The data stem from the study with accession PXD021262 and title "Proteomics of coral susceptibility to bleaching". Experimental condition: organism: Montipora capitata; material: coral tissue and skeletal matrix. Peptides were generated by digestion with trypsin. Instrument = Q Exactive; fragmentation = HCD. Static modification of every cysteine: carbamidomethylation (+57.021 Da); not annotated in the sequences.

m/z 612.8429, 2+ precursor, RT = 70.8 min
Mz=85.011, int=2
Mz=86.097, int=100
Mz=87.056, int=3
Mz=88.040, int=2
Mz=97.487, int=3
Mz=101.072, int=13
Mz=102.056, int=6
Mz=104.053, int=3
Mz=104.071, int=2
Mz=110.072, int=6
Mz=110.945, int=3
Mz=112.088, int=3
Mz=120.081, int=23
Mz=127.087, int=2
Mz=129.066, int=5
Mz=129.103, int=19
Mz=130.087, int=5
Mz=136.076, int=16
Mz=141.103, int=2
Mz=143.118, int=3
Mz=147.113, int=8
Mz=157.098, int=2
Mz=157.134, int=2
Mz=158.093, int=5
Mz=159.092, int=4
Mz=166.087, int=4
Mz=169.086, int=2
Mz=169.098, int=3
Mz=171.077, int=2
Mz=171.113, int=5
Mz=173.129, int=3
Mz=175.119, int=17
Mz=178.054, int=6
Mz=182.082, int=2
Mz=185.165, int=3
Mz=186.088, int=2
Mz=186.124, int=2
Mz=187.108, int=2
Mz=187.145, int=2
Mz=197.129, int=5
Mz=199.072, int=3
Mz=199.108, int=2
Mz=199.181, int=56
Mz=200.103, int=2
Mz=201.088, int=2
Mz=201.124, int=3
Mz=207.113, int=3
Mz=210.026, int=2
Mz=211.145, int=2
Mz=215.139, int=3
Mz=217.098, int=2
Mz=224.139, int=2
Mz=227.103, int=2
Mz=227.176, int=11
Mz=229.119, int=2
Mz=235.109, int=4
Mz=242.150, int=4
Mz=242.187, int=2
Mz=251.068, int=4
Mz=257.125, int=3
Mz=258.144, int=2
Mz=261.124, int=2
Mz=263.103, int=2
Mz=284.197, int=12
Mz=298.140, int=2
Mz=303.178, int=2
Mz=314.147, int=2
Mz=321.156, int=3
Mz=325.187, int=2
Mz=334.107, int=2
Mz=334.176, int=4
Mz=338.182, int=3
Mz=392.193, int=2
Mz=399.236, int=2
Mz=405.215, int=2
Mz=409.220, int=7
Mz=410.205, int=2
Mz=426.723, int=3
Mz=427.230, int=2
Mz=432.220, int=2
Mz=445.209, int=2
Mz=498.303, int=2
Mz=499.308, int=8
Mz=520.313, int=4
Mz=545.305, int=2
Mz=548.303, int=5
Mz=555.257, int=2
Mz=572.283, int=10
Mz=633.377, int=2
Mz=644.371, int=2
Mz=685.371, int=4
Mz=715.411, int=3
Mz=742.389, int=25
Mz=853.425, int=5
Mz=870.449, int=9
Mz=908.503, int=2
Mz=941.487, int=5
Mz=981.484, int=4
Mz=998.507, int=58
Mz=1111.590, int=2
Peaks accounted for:
* 175.12 = y1+ +R
* 338.18 = y2+ +Y
* 409.22 = y3+ +A
* 572.28 = y4+ +Y
* 685.37 = y5+ +L
* 742.39 = y6+ +G
* 870.45 = y7+ +Q
* 941.49 = y8+ +A
* 998.51 = y9+ +G
* 1111.59 = y10+ +I
* 227.18 = b2+ +LI
* 284.20 = b3+ +G
* 158.09 = y1-NH3+
* 321.16 = y2-NH3+
* 392.19 = y3-NH3+
* 555.26 = y4-NH3+
* 853.43 = y7-NH3+
* 981.48 = y9-NH3+
* 199.18 = a2+
* 129.07 = internal-GA
* 143.12 = internal-IG-CO
* 171.11 = internal-IG
* 186.09 = internal-QG
* 200.10 = internal-AQ
* 207.11 = internal-YA-CO
* 235.11 = internal-YA
* 242.15 = internal-IGA
* 257.13 = internal-GAQ
* 314.15 = internal-GAQG
* 334.18 = internal-GLY
* 405.22 = internal-GLYA
* 86.10 = Imm-L/I
* 101.07 = Imm-Q
* 112.09 = Imm-R-NH3
* 136.08 = Imm-Y
Plausible peptides:
- LIGAQGLYAYR	high, 99%
Modified residues: none | Mass error: +4.1 ppm | Explained intensity: 65% | Bonds covered: 10 of 10 | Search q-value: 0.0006 | Order taken from the database: none